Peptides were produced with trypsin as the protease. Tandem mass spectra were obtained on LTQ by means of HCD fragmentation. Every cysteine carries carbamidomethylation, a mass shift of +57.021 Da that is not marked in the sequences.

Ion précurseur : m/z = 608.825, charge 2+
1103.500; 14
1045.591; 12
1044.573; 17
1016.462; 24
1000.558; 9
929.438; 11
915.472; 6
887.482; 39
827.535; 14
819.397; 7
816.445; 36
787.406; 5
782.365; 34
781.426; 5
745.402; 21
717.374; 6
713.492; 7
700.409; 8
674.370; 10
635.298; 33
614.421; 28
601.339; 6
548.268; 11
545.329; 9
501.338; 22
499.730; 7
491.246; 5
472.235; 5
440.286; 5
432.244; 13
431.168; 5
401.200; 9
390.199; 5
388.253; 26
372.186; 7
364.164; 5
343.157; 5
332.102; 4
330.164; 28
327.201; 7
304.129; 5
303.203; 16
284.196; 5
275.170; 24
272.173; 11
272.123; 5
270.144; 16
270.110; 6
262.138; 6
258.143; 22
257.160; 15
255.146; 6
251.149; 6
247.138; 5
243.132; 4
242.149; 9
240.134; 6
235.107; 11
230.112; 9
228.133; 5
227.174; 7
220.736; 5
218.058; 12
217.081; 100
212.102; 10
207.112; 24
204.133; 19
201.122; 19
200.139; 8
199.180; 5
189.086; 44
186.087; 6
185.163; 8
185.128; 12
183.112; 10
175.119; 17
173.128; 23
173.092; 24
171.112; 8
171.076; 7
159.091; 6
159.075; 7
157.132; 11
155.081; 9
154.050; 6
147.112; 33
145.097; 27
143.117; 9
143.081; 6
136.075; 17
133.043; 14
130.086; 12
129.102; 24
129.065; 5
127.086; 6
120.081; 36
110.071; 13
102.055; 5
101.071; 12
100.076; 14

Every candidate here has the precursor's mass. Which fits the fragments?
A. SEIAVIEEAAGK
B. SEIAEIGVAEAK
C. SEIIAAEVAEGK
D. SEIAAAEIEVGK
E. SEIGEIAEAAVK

It is D, SEIAAAEIEVGK.

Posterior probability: 0.99
Ions assigned: 147.112 y1; 204.133 y2; 303.203 y3; 432.244 y4; 545.329 y5; 674.370 y6; 745.402 y7; 816.445 y8; 887.482 y9; 1000.558 y10; 217.081 b2; 330.164 b3; 401.200 b4; 472.235 b5; 129.102 y1-18; 130.086 y1-17; 189.086 a2; 272.123 internal AAE; 327.201 internal IAAA; 343.157 internal AAAE; 102.055 imm. E
Probable co-eluting peptide: LSSFFSGTQDK (2+), giving 201.122 b2; 262.138 y2; 390.199 y3; 491.246 y4; 548.268 y5; 635.298 y6; 782.365 y7; 929.438 y8; 1016.462 y9; 1103.500 y10